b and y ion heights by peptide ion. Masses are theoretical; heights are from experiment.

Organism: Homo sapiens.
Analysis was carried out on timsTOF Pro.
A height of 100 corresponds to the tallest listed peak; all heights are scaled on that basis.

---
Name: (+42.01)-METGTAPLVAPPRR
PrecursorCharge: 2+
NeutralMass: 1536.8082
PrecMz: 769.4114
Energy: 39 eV
x: [562.218, 695.431, 730.308, 843.392, 905.568, 976.605]
y: [37, 52, 91, 100, 36, 17]
annotation: ["b5", "y6", "b7", "b8", "y8", "y9"]

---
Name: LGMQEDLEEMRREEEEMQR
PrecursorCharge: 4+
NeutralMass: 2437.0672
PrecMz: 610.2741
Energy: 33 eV
x: [434.218, 563.261, 674.281, 744.850, 809.372, 882.904, 940.417, 950.388]
y: [88, 42, 30, 50, 55, 100, 48, 45]
annotation: ["y3", "y4", "b6", "b12++", "b13++", "y13++", "y14++", "y7"]

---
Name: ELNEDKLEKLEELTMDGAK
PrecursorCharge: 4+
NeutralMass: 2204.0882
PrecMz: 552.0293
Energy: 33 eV
x: [275.171, 390.198, 497.232, 521.239, 617.821, 622.286, 729.341, 735.371, 738.884, 864.413, 994.480]
y: [23, 53, 18, 59, 38, 100, 58, 43, 31, 4, 10]
annotation: ["y3", "y4", "y9++", "y5", "y11++", "y6", "b6", "y7", "y13++", "y8", "b17++"]

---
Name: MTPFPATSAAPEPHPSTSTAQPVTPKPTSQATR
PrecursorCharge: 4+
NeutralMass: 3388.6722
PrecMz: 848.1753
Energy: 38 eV
x: [477.217, 663.342, 904.420, 978.013, 985.543, 1086.590, 1208.117, 1243.635, 1373.194, 1530.773]
y: [56, 100, 21, 99, 68, 53, 62, 63, 77, 8]
annotation: ["b4", "y6", "b18++", "y19++", "y9", "y10", "y23++", "y24++", "y27++", "y30++"]

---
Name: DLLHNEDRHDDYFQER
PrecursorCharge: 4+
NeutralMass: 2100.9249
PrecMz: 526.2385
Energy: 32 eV
x: [432.220, 579.289, 593.304, 633.286, 680.797, 742.352, 812.343, 837.374, 880.872]
y: [100, 45, 44, 68, 65, 39, 57, 58, 47]
annotation: ["y3", "y4", "b5", "y9++", "b11++", "y5", "y12++", "b7", "y13++"]

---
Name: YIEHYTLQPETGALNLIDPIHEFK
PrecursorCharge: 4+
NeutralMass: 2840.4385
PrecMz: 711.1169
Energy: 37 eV
x: [277.155, 294.181, 404.187, 543.256, 556.311, 560.283, 706.320, 770.420, 784.428, 807.367, 848.949, 885.446, 920.451, 922.465, 961.505, 998.531, 1048.510, 1111.615]
y: [25, 93, 96, 60, 88, 66, 82, 72, 100, 76, 73, 67, 53, 35, 49, 84, 50, 53]
annotation: ["b2", "y2", "b6++", "b4", "y9++", "y4", "b5", "y6", "y14++", "b6", "y15++", "y7", "b7", "b16++", "y17++", "y8", "b8", "y9"]

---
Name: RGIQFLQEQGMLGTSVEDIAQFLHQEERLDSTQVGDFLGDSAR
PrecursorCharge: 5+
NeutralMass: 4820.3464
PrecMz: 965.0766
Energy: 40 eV
x: [246.156, 333.188, 358.216, 383.198, 448.215, 455.272, 486.767, 505.237, 550.796, 579.307, 602.341, 618.321, 644.827, 701.369, 715.425, 729.880, 765.389, 780.404, 843.484, 880.416, 933.453, 937.437, 972.526, 995.489, 1036.506, 1062.004, 1100.585, 1130.533, 1288.647, 1324.639]
y: [48, 53, 65, 56, 81, 23, 47, 71, 55, 53, 85, 43, 62, 28, 69, 36, 58, 55, 100, 49, 37, 7, 24, 27, 14, 52, 41, 55, 37, 33]
annotation: ["y2", "y3", "b6++", "y7++", "y4", "b4", "b8++", "y5", "b9++", "b10++", "b5", "y6", "b11++", "b12++", "b6", "b13++", "y7", "b14++", "b7", "y8", "y17++", "y9", "b8", "b18++", "y10", "y19++", "b9", "y20++", "b11", "y23++"]

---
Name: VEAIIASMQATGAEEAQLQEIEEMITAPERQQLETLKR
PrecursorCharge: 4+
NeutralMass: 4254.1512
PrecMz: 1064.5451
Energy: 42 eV
x: [413.239, 526.324, 597.361, 734.915, 785.439, 815.433, 841.981, 907.501, 1014.529, 1015.589, 1036.544, 1115.577, 1157.607, 1221.636, 1342.208, 1442.248]
y: [63, 67, 50, 60, 58, 52, 68, 69, 52, 44, 73, 59, 76, 100, 66, 60]
annotation: ["b4", "b5", "b6", "y12++", "y13++", "b8", "y14++", "y15++", "b10", "y8", "y17++", "b11", "y19++", "y20++", "y22++", "y24++"]

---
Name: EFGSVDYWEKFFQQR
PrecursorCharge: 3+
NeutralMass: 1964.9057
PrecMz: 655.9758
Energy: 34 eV
x: [427.238, 578.305, 584.799, 666.330, 723.844, 725.373, 773.378, 816.894, 845.405, 853.468, 982.510, 1168.590]
y: [86, 55, 94, 100, 54, 57, 37, 68, 34, 82, 46, 32]
annotation: ["y6++", "y4", "y8++", "y9++", "y10++", "y5", "y11++", "y12++", "y13++", "y6", "y7", "y8"]

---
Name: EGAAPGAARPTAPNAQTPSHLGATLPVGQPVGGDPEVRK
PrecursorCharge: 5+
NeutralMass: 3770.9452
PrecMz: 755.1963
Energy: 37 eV
x: [258.108, 426.198, 527.288, 628.378, 717.889, 857.448, 888.984, 956.516, 998.503, 1053.569, 1238.649, 1434.770]
y: [70, 61, 76, 34, 100, 62, 8, 49, 61, 66, 8, 58]
annotation: ["b3", "b5", "y10++", "y5", "y14++", "y8", "y18++", "y9", "b21++", "y10", "y12", "y14"]